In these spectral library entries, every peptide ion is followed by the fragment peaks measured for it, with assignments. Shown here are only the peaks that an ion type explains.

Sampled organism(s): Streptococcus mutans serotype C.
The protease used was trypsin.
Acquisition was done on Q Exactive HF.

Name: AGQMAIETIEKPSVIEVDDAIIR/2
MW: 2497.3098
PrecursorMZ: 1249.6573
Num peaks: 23
175.119 40 y1
257.124 134 b3
388.166 55 b4
431.208 33 a5
442.176 51 b5-17
445.210 34 int(MAIE)
459.202 261 b5
472.325 225 y4
572.286 106 b6
587.352 213 y5
701.338 44 b7
784.364 109 b8-18
801.441 36 y7
897.443 61 b9-18
930.489 33 y8
1043.568 96 y9
1241.159 48 precursor-17^2
1326.726 999 y12
1454.826 327 y13
1565.846 40 y14-18
1583.865 289 y14
1797.977 164 y16
1927.046 202 y17
Est. probability: 0.99